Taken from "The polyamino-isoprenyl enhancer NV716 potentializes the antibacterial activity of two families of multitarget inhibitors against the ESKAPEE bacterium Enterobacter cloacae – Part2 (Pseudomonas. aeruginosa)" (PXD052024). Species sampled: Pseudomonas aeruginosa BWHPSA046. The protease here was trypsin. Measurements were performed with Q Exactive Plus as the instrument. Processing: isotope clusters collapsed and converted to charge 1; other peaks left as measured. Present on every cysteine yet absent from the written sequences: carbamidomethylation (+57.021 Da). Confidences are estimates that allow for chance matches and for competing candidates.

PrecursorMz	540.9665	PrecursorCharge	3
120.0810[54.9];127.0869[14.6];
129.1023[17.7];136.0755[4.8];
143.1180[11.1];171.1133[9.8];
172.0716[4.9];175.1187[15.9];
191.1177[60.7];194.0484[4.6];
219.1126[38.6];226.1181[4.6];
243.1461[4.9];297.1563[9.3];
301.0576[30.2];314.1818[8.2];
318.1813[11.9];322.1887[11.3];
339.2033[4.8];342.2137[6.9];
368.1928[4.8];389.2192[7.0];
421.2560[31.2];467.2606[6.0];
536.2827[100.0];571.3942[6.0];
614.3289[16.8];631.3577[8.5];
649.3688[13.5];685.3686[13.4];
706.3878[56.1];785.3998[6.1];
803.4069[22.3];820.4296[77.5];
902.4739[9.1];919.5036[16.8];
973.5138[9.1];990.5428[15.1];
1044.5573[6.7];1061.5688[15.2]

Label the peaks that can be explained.
- y4, 536.2827
- y7, 820.4296
- a2, 191.1177
- y6, 706.3878
- Imm-F, 120.0810
- b2, 219.1126
- y3, 421.2560
- y7-NH3, 803.4069
- b6-NH3, 614.3289
- y8, 919.5036
- y1, 175.1187
- y10, 1061.5688
- y9, 990.5428
- y5, 649.3688
- b7-NH3, 685.3686
- b3, 318.1813
- y2, 322.1887
- VA-CO internal, 143.1180
- VA internal, 171.1133
- y8-NH3, 902.4739
- y9-NH3, 973.5138
- b6, 631.3577
- AK(carb)A internal, 314.1818
- b4, 389.2192
- VAK(carb) internal, 342.2137
- y10-NH3, 1044.5573
- AK(carb) internal, 243.1461
- NG internal, 172.0716

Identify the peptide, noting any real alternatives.
AFVAK(carb)AAVNGIDVFR (probable)

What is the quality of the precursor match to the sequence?
Against the calculated m/z of 540.9667, the error is -0.4 ppm.

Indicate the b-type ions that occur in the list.
b2, b3, b4 and b6.

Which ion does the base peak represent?
The ion y4 accounts for m/z 536.2827: the last 4 residues (DVFR), charge 1+.